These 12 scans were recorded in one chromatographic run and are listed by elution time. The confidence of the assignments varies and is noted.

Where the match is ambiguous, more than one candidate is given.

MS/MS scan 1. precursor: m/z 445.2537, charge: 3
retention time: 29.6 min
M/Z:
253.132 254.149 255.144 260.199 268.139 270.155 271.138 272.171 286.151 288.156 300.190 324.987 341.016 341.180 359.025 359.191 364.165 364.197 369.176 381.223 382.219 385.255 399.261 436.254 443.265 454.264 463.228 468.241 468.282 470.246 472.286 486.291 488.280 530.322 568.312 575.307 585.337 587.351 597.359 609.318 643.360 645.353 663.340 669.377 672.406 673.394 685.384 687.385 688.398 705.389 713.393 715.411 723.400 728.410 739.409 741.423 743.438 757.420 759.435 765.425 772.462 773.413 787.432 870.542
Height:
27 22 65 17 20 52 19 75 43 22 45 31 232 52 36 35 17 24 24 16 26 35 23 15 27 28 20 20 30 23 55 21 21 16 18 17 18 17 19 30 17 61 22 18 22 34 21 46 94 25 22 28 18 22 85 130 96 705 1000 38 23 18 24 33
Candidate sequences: no peptide assigned
Observed mass: 1332.739 Da

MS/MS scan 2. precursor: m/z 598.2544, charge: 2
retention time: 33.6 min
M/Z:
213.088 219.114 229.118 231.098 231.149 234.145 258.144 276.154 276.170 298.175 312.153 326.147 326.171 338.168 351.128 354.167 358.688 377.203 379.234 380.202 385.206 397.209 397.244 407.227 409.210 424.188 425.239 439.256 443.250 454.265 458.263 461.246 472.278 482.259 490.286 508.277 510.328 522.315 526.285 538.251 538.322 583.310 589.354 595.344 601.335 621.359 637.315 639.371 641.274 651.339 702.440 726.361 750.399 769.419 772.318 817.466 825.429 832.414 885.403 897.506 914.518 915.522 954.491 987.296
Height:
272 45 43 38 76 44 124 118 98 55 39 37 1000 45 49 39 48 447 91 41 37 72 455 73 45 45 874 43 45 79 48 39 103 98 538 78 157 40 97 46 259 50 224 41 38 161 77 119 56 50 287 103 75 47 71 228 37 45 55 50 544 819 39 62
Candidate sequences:
* M[Oxidation]YIMDEYSK - likely
Observed mass: 1194.494 Da
Fragment matches: 397.21 is y3, 772.32 is y6, 641.27 is y5, 885.40 is y7, 424.19 is b3, 234.15 is y2

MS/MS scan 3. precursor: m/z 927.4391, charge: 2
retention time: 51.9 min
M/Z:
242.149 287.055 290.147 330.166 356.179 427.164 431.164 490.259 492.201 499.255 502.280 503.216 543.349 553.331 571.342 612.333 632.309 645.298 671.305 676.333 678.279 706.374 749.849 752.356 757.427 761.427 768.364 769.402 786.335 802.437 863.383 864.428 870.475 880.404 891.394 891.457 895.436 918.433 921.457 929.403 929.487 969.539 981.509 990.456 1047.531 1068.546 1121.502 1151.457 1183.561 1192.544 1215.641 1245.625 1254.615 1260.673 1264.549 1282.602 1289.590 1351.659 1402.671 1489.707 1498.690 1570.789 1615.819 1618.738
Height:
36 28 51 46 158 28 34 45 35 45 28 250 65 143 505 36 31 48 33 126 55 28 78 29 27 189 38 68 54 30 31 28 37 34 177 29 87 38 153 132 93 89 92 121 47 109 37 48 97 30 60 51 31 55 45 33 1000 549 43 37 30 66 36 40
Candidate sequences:
* [Acetyl]-LAEM[Oxidation]PADSGYPAYLAAR - toss-up
Observed mass: 1852.864 Da
Fragment matches: 1351.66 is y13, 503.22 is b4, 761.43 is y7, 356.18 is b3, 676.33 is y13(2+), 1068.55 is y10, 1183.56 is y11, 981.51 is y9, 895.44 is p-64(2+), 749.85 is y14(2+), 786.34 is b7, 918.43 is p-18(2+), 671.31 is b6, 1254.62 is y12, 1498.69 is y14

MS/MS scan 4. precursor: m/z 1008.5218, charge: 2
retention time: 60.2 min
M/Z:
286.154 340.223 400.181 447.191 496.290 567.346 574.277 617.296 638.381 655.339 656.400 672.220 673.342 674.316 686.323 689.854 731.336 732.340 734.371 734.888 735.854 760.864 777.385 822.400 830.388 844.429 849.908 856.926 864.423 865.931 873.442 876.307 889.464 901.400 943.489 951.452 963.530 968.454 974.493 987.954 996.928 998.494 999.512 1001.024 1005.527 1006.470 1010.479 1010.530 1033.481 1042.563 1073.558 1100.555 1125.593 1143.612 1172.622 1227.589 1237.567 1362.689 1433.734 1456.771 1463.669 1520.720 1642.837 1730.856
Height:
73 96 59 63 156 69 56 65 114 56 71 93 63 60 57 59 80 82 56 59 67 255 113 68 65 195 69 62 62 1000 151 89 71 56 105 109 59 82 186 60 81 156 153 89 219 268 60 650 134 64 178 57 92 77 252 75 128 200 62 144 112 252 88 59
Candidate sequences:
* M[Oxidation]LLDAGGGIVVTNDGN[Deamidated]AILR - toss-up
* M[Oxidation]LLDAGGGIVVTN[Deamidated]DGNAILR - long shot
The doubt is over which residue is modified.
Observed mass: 2015.029 Da
Fragment matches, taking the likeliest candidate: 1172.62 is y11, 844.43 is b9, 974.49 is y9, 1073.56 is y10, 999.51 is p-18(2+), 873.44 is y8, 1456.77 is y15, 943.49 is b10, 1125.59 is b12-18, 1642.84 is y17, 731.34 is b8, 1143.61 is b12, 617.30 is b6, 1042.56 is b11, 674.32 is b7

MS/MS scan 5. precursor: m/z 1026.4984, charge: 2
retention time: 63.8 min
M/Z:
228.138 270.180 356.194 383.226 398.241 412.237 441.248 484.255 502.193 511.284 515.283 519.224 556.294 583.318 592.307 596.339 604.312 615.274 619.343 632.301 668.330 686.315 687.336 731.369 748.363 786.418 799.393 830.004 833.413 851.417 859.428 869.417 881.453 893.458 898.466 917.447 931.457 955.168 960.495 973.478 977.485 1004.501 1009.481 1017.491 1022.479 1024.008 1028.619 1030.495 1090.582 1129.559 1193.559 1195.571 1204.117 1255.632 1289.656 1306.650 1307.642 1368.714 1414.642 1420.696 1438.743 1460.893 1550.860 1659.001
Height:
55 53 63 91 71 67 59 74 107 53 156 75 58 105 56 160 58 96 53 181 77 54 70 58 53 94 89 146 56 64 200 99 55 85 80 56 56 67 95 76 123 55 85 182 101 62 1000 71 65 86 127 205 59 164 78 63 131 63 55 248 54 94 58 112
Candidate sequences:
* DFAGQINLN[Deamidated]TNNM[Oxidation]WGIVK - toss-up
* DFAGQINLNTNN[Deamidated]M[Oxidation]WGIVK - long shot
* DFAGQINLNTN[Deamidated]NM[Oxidation]WGIVK - long shot
The doubt is over which residue is modified.
Observed mass: 2050.982 Da
Fragment matches, taking the likeliest candidate: 1420.70 is y12, 859.43 is b8, 1017.49 is p-18(2+), 632.30 is b6, 1193.56 is y10, 977.49 is y8, 502.19 is b5-17, 615.27 is b6-17, 1129.56 is y10-64, 519.22 is b5, 851.42 is y15-17(2+), 356.19 is int QIN, 1306.65 is y11, 270.18 is int GIV

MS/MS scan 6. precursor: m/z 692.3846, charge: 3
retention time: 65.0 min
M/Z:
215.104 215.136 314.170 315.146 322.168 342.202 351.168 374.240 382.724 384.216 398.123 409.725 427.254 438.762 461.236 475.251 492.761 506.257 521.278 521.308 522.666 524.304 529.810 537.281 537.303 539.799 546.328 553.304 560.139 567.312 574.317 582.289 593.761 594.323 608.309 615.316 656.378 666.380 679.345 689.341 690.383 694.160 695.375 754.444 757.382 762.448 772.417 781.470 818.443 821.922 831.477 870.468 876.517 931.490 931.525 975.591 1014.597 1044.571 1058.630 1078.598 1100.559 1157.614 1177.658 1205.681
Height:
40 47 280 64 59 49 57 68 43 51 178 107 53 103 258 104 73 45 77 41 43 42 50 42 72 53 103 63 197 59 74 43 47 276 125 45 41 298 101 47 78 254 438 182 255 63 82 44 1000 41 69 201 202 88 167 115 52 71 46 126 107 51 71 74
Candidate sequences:
* [Acetyl]-LPGEKVPLVTELYGYNLK - very likely
Formula: C98H155N21O28 | Error: -1.5 ppm | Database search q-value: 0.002 | Observed mass: 2074.132 Da
Fragment matches: 666.38 is b6, 594.32 is y5, 757.38 is y6, 876.52 is b8, 870.47 is y7, 975.59 is b9, 1100.56 is y9, 438.76 is b8(2+), 1205.68 is b11, 537.30 is y4, 374.24 is y3, 567.31 is b5, 529.81 is b10-18(2+), 1058.63 is b10-18

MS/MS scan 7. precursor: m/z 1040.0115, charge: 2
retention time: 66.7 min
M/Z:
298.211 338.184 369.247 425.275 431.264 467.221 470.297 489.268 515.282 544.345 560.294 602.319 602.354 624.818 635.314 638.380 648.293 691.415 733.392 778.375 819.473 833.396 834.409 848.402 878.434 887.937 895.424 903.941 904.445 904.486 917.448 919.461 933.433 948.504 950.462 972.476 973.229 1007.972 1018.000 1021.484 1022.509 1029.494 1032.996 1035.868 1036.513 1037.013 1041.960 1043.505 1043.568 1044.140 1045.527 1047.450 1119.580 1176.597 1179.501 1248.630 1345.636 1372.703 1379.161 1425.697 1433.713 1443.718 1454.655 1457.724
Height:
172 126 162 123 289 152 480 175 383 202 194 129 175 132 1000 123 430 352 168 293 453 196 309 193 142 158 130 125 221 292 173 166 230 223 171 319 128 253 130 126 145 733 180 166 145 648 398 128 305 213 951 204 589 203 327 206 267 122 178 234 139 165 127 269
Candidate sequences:
* VEFILMGGTFM[Oxidation]SLPAEYR at M+2 - toss-up
Observed mass: 2078.008 Da (M+2 peak)
Fragment matches: 635.31 is y5, 948.50 is b9, 602.35 is b5, 489.27 is b4, 733.39 is b6, 467.22 is y3, 338.18 is y2

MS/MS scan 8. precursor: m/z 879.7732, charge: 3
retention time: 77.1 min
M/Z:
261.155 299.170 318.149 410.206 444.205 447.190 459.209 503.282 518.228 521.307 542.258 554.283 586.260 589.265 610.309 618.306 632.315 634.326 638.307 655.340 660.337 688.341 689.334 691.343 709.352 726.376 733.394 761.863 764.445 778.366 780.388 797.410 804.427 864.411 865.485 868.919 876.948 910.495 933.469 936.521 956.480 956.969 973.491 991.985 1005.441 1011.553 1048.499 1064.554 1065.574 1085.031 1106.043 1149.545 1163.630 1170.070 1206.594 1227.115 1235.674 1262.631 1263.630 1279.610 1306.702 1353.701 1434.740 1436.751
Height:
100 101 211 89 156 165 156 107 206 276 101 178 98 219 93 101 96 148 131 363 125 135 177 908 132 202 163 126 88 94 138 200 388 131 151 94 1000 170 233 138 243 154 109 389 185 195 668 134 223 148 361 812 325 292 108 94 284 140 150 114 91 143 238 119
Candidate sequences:
* ANLQDLAALTGGEVITDELGMNLEK and a sodium ion in place of a proton (+21.982 Da), position not fixed by the fragments - very likely
Observed mass: 2636.298 Da
Fragment matches: 691.34 is y6, 1149.55 is y10, 1048.50 is y9, 991.99 is y19(2+), 804.43 is y7, 655.34 is b6, 1106.04 is y21(2+), 1170.07 is y22(2+), 956.48 is y18(2+), 933.47 is y8, 726.38 is b7, 797.41 is b8, 1011.55 is b10, 910.50 is b9, 459.21 is int ITDE, 1263.63 is y11 M+1, 634.33 is y5, 1262.63 is y11, 780.39 is b8-17, 709.35 is b7-17, 864.41 is y16(2+), 638.31 is b6-17, 503.28 is y4, 299.17 is b3, 542.26 is b5, 410.21 is b4-17

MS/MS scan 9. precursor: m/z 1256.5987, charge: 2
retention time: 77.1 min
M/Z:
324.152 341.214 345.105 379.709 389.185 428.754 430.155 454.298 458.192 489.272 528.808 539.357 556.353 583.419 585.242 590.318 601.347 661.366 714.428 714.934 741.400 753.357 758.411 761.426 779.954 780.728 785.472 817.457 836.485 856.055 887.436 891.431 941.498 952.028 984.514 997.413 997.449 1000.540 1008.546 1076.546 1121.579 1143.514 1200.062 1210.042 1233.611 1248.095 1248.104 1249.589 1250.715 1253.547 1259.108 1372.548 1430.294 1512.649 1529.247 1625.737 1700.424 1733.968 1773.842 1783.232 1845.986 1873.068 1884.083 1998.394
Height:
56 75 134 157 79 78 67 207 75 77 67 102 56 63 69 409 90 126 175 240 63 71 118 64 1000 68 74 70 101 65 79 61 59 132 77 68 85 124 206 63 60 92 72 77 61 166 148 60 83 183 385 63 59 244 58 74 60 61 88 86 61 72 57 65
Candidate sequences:
* LLNIN[Deamidated]GNFISEEGIDEVNDMFK - toss-up
* LLNINGN[Deamidated]FISEEGIDEVNDMFK - long shot
The doubt is over which residue is modified.
Observed mass: 2511.183 Da
Fragment matches, taking the likeliest candidate: 1512.65 is y13, 454.30 is b4, 1248.10 is p-17(2+), 1000.54 is b9, 1143.51 is y20(2+), 341.21 is b3, 1625.74 is y14, 1200.06 is y21(2+), 753.36 is y6, 997.41 is y8

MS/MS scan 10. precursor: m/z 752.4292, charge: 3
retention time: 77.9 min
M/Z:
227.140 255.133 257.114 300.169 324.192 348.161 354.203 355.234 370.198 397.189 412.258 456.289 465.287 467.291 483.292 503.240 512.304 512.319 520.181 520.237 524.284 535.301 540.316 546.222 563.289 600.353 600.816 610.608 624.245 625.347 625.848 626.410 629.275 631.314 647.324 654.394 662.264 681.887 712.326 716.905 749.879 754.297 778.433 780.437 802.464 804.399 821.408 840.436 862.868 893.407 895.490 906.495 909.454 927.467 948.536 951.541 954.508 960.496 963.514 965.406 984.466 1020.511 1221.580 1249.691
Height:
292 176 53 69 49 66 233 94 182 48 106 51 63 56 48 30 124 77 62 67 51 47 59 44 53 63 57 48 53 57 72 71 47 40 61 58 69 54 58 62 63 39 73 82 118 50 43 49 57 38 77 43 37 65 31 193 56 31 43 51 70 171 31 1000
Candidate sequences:
* [Delta:H(2)C(2)]-DLVLGQGALIPLLSQLNEHAK - toss-up
Observed mass: 2254.266 Da
Fragment matches: 1249.69 is y11, 227.14 is a2, 354.20 is b3, 951.54 is y18(2+), 255.13 is b2, 802.46 is y15(2+), 355.23 is int GALI, 780.44 is b8, 625.85 is y11(2+) M+1, 625.35 is y11(2+), 467.29 is b4, 681.89 is y12(2+), 909.45 is y8-17

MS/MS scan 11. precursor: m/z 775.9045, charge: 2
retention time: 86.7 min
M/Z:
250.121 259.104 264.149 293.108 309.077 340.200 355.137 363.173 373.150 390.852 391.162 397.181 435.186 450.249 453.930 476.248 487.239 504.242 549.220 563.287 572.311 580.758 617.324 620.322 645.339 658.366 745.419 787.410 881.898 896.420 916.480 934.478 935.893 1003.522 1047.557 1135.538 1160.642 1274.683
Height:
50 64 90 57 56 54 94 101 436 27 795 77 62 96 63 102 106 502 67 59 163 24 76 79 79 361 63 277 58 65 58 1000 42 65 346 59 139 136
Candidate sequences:
* [Acetyl]-FSNLIFEPLWSR - very likely
Formula: C75H107N17O19 | Error: +1.0 ppm | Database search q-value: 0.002 | Observed mass: 1549.794 Da
Fragment matches: 934.48 is y7, 391.16 is b3, 504.24 is b4, 373.15 is b3-18, 658.37 is y5, 1047.56 is y8, 787.41 is y6, 572.31 is y9-17(2+), 1160.64 is y9, 1274.68 is y10, 476.25 is a4, 363.17 is a3, 617.32 is b5, 259.10 is b2-18, 916.48 is y7-18

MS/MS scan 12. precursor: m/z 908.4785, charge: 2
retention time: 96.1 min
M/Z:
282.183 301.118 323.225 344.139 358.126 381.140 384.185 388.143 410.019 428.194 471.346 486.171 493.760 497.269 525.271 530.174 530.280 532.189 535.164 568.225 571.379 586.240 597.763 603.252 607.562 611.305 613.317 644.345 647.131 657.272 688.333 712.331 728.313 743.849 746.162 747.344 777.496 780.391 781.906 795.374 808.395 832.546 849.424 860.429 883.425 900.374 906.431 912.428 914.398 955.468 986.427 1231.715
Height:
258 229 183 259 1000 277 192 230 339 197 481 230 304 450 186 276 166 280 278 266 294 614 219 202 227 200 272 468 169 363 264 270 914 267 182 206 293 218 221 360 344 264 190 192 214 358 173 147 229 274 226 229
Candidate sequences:
* [Delta:H(2)C(2)]-SDELDAAWALFTPLLK - toss-up
Observed mass: 1814.942 Da
Fragment matches: 358.13 is b3, 728.31 is b7, 586.24 is b5, 657.27 is b6, 571.38 is y5, 568.23 is b5-18, 914.40 is b8

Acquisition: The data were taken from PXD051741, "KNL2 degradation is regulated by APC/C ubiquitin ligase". Organism: Arabidopsis thaliana. Experimental condition: extract: IgG bead affinity purification, in-gel tryptic digest. Digestion enzyme: trypsin. Spectra from maXis.